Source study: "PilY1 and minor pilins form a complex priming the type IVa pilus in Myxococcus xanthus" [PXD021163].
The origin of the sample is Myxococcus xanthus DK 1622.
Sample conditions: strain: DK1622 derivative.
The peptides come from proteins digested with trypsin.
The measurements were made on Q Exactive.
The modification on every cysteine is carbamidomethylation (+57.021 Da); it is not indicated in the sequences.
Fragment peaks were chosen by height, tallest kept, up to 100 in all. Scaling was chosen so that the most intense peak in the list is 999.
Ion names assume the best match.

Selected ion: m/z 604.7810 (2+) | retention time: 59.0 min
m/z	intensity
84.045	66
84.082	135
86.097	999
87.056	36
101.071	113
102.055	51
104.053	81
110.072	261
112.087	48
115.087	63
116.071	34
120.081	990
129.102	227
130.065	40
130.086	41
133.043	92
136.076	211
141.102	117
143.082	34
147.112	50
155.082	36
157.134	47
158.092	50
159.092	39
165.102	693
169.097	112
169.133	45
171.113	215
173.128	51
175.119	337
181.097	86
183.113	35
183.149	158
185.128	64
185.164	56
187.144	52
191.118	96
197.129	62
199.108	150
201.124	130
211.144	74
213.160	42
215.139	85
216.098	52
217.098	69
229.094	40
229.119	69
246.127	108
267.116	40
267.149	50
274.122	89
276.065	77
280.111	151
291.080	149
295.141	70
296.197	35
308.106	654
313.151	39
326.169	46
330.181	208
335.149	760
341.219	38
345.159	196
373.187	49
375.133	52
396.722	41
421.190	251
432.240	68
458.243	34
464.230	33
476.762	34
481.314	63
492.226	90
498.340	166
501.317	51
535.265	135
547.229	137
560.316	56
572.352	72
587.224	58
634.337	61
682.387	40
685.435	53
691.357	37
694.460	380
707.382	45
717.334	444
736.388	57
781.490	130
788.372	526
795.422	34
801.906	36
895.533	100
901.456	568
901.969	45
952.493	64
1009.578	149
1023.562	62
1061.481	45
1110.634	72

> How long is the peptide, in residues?
A total of 10 residues.

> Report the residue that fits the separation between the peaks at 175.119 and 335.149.
Observed difference: 160.030. Matching residue: cysteine (C) with carbamidomethylation. Residue mass: 160.031.

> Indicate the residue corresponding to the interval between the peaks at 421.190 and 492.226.
The gap comes to 71.036. The residue that fits is alanine (A), residue mass 71.037.

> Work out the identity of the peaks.
175.119 is y1 +R; 335.149 is y2 +C; 547.229 is y4 +PD; 717.334 is y6 +LG; 788.372 is y7 +A; 901.456 is y8 +L; 1061.481 is y9 +C; 308.106 is b2 +FC; 421.190 is b3 +L; 492.226 is b4 +A; 158.092 is y1-NH3; 587.224 is y5-NH3; 280.111 is a2; 464.230 is a4; 155.082 is GP internal; 157.134 is LA-CO internal; 171.113 is LG internal; 185.128 is LA internal; 246.127 is CL-CO internal; 274.122 is CL internal; 276.065 is DC internal; 345.159 is CLA internal; 458.243 is CLAL internal; 86.097 is imm(L/I); 112.087 is imm(R-NH3); 120.081 is imm(F); 133.043 is imm(C(cam))

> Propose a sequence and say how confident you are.
  FCLALGPDCR, probability 99%